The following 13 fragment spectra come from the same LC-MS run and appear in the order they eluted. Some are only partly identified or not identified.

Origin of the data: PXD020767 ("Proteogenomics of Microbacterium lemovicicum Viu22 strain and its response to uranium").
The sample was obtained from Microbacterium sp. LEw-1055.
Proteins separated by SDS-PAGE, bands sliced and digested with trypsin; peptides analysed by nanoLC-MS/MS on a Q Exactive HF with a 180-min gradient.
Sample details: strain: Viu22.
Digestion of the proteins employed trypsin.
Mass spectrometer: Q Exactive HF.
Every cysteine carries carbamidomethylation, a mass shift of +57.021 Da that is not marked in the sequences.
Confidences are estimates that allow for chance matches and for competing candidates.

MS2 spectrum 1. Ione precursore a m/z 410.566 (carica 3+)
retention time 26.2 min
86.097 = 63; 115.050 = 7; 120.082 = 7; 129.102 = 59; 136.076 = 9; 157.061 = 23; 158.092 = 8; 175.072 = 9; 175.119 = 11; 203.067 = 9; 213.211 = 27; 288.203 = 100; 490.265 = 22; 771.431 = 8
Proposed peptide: SDKKPALSDLR (prob. 0.99)
Modifications: none
Monoisotopic mass: 1228.6776 Da
Observed mass: 1228.676 Da
Annotated peaks: 288.203 y2, 86.097 imm(L/I), 490.265 y4, 175.119 y1, 175.072 a2, 203.067 b2, 158.092 y1-NH3, 771.431 y7

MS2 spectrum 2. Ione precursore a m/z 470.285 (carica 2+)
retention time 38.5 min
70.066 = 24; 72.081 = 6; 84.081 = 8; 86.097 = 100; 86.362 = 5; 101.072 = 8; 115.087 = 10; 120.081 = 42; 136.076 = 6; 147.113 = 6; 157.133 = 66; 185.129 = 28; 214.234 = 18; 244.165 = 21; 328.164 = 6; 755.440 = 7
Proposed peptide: ALAQQLAPK (prob. 0.90)
Modifications: none
Monoisotopic mass: 938.5549 Da
Observed mass: 938.555 Da
Annotated peaks: 86.097 imm(L/I), 157.133 a2, 185.129 b2, 70.066 imm(P), 244.165 y2, 84.081 imm(K-NH3), 101.072 imm(Q), 755.440 y7, 147.113 y1, 328.164 internal-AQQ

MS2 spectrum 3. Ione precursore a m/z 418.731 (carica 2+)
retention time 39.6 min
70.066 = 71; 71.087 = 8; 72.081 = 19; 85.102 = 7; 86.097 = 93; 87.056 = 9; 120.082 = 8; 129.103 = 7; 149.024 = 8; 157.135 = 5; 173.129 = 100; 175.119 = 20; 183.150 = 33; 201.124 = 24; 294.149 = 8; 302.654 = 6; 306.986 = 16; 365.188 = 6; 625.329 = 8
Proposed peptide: SLLSAAM(ox)K (prob. 0.90)
Modifications: oxidation on M7
Monoisotopic mass: 835.4473 Da
Observed mass: 835.447 Da
Annotated peaks: 173.129 a2, 86.097 imm(L/I), 201.124 b2, 294.149 y2, 129.103 y1-H2O, 365.188 y3

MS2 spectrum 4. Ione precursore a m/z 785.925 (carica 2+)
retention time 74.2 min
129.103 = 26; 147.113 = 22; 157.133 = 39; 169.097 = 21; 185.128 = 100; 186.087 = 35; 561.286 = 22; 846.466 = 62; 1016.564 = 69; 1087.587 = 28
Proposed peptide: IAANNAGITALDEGLK (prob. 0.90)
Modifications: none
Monoisotopic mass: 1569.8362 Da
Observed mass: 1569.835 Da
Annotated peaks: 185.128 b2, 1016.564 y10, 846.466 y8, 157.133 a2, 186.087 internal-AN, 1087.587 y11, 129.103 y1-H2O, 147.113 y1, 561.286 y5

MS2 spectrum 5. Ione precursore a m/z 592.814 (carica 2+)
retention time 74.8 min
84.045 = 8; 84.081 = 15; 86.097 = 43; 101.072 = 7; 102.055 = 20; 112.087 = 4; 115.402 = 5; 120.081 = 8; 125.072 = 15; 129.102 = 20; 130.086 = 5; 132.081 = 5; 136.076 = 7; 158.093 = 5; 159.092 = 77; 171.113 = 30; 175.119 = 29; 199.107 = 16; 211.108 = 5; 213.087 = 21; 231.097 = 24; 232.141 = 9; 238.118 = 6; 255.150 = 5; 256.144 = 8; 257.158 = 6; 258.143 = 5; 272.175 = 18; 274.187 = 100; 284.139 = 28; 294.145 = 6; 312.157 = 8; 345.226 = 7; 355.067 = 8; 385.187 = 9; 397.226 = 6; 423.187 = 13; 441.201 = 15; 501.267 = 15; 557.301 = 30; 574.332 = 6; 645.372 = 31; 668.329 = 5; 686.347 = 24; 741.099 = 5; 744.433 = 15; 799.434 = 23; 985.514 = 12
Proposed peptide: (pyro)-QVTEVATQIGR (prob. 0.90)
Modifications: cyclisation to pyroglutamate on the N-terminus
Monoisotopic mass: 1183.6197 Da
Observed mass: 1183.613 Da
Annotated peaks: 86.097 imm(L/I), 645.372 y6, 557.301 y5-NH3, 175.119 y1, 102.055 imm(E), 441.201 b4, 744.433 y7, 423.187 b4-H2O, 232.141 y2, 312.157 b3, 84.045 a1, 345.226 y3, 101.072 imm(Q), 574.332 y5, 294.145 b3-H2O, 158.093 y1-NH3, 211.108 b2, 112.087 imm(R-NH3)
Probably co-isolated: TPWLEAPDVR [z=2] - 199.107 b2, 274.187 y2, 385.187 b3, 686.347 y6, 799.434 y7, 985.514 y8

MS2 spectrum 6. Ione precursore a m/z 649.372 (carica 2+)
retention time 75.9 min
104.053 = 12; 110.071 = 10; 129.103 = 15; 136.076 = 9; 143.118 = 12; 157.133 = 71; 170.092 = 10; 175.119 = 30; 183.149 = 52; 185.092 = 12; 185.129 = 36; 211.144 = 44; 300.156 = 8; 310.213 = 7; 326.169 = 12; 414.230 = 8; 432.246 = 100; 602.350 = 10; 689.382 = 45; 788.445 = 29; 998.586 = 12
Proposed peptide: ALDPLVSGIPSTK (prob. 0.99)
Modifications: none
Monoisotopic mass: 1296.7289 Da
Observed mass: 1296.729 Da
Annotated peaks: 432.246 y4, 157.133 a2, 183.149 internal-PL-CO, 689.382 y7, 211.144 internal-PL, 185.129 b2, 788.445 y8, 129.103 y1-H2O, 998.586 y10, 326.169 internal-LDP, 185.092 internal-PS, 602.350 y6, 300.156 b3, 414.230 y4-H2O, 310.213 internal-PLV

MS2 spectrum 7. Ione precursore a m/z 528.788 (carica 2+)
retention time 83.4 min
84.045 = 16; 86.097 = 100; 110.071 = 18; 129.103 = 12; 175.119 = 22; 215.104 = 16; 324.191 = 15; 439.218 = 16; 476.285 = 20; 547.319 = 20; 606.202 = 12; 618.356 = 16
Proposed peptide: (pyro)-QLVDAATSLR (prob. 0.99)
Modifications: cyclisation to pyroglutamate on the N-terminus
Monoisotopic mass: 1055.5611 Da
Observed mass: 1055.561 Da
Annotated peaks: 86.097 imm(L/I), 175.119 y1, 476.285 y4, 547.319 y5, 84.045 a1, 618.356 y6, 215.104 internal-VD, 439.218 b4, 324.191 b3

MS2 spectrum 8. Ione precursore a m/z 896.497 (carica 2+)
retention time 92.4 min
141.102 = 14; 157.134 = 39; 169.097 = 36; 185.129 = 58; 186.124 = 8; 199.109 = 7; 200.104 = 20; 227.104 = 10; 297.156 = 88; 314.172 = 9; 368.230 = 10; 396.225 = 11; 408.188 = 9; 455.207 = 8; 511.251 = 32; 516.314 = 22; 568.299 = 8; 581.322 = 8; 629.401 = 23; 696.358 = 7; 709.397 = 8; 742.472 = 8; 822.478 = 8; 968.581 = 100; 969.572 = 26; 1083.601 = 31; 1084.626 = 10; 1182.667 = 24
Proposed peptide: LAEPAQVDPELLQQLK (prob. 0.99)
Modifications: none
Monoisotopic mass: 1790.9778 Da
Observed mass: 1790.979 Da
Annotated peaks: 968.581 y8, 297.156 internal-PAQ, 185.129 b2, 157.134 a2, 169.097 internal-PA, 511.251 internal-PAQVD, 1083.601 y9, 1182.667 y10, 629.401 y5, 516.314 y4, 200.104 internal-AQ, 141.102 internal-PA-CO, 396.225 internal-PAQV, 227.104 internal-EP, 314.172 b3, 742.472 y6, 709.397 b7, 199.109 internal-EP-CO

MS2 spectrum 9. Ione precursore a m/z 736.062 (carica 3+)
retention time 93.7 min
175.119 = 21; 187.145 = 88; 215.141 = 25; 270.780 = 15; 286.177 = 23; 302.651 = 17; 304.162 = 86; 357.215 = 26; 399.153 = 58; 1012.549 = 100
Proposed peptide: TIAAVPDADVIQPGVQVIDER (prob. 0.90)
Modifications: none
Monoisotopic mass: 2205.1641 Da
Observed mass: 2205.164 Da
Annotated peaks: 1012.549 y9, 187.145 a2, 304.162 y2, 399.153 internal-PDAD, 357.215 b4, 215.141 b2, 286.177 b3, 175.119 y1

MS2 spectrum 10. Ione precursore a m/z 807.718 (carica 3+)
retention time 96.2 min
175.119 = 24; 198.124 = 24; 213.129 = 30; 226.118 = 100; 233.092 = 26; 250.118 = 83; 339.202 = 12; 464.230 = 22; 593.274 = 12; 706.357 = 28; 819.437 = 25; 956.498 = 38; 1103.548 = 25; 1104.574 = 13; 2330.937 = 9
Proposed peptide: NYPQLSFDDTHFHLIEAMSR (prob. 0.90)
Modifications: none
Monoisotopic mass: 2420.1219 Da
Observed mass: 2420.132 Da
Annotated peaks: 226.118 internal-PQ, 250.118 a2, 956.498 y8, 706.357 y6, 819.437 y7, 175.119 y1, 198.124 internal-PQ-CO, 464.230 y4, 593.274 y5, 339.202 internal-PQL

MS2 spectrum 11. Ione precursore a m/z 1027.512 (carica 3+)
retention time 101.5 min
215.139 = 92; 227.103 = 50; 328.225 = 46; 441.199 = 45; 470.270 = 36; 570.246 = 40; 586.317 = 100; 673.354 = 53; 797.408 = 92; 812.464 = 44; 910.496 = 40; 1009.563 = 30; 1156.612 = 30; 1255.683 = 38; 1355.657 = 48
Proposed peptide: IHTSTTGVLVFPEVDEPDEVEISPNDLK (prob. 0.60) or something unlisted (prob. 0.40)
Observed mass: 3079.514 Da
Annotated peaks: 586.317 y5, 797.408 b8, 673.354 y6, 227.103 internal-PE, 1355.657 y12, 441.199 internal-PEVD, 910.496 b9, 1009.563 b10

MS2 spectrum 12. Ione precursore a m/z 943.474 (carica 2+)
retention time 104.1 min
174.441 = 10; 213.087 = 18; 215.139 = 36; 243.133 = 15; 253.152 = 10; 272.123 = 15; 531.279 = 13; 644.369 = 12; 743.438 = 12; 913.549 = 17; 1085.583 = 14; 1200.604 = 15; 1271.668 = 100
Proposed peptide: ETVDGLADGDVAVLENLR (prob. 0.90)
Modifications: none
Monoisotopic mass: 1884.9429 Da
Observed mass: 1884.933 Da
Annotated peaks: 1271.668 y12, 215.139 internal-LE-CO, 213.087 b2-H2O, 913.549 y8, 243.133 internal-LE, 272.123 internal-VDG, 1200.604 y11, 1085.583 y10, 531.279 y4, 644.369 y5, 743.438 y6

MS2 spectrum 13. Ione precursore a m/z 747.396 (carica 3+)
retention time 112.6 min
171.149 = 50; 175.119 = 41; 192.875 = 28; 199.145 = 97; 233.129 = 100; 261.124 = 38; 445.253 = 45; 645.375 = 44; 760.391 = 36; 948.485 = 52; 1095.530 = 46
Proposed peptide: VVIFGAGAGLPYFSTDTVAAQR (prob. 0.90)
Modifications: none
Monoisotopic mass: 2239.1637 Da
Observed mass: 2239.166 Da
Annotated peaks: 233.129 internal-PY-CO, 199.145 b2, 948.485 y9, 171.149 a2, 1095.530 y10, 445.253 y4, 645.375 y6, 175.119 y1, 261.124 internal-PY, 760.391 y7